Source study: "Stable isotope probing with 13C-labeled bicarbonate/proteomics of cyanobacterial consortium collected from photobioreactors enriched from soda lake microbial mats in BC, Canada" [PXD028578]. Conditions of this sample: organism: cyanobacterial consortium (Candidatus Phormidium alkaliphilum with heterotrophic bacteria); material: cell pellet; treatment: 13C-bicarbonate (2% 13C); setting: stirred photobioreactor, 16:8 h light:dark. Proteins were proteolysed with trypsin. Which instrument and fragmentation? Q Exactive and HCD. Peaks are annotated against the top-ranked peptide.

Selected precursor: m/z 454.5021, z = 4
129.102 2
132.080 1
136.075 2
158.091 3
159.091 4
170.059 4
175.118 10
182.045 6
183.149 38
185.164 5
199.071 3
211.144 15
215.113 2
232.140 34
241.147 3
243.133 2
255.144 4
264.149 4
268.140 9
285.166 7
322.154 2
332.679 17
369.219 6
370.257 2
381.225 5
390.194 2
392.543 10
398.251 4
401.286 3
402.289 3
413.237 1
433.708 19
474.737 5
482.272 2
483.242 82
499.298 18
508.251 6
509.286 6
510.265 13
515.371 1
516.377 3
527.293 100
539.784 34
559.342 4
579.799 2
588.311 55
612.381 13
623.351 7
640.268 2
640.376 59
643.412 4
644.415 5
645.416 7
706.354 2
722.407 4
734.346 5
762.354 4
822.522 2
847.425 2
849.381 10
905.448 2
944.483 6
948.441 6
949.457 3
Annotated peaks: 527.293 (b4), 483.242 (y8++), 640.376 (b5), 588.311 (y10++), 183.149 (int(LP-CO)), 232.140 (y2), 539.784 (y9++), 433.708 (y7++), 499.298 (a4), 332.679 (y5++), 211.144 (int(LP)), 612.381 (a5), 510.265 (b4-NH3), 175.118 (y1), 849.381 (y7-NH3), 392.543 (y10+++), 268.140 (b2-NH3), 285.166 (b2), 623.351 (b5-NH3), 508.251 (y4), 509.286 (b4-H2O), 369.219 (b6++), 381.225 (b3-NH3), 264.149 (b4++), 398.251 (b3), 762.354 (y6-NH3), 255.144 (b4-H2O++), 158.091 (y1-NH3), 370.257 (a3), 390.194 (y6++), 243.133 (int(LE)), 215.113 (y2-NH3), 579.799 (y10-NH3++)
Assignment: QRLELPIVSDRFEGR - 99%
PTMs: none
Mass error: -0.3 ppm
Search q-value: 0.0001
Neutral mass: 1813.979 Da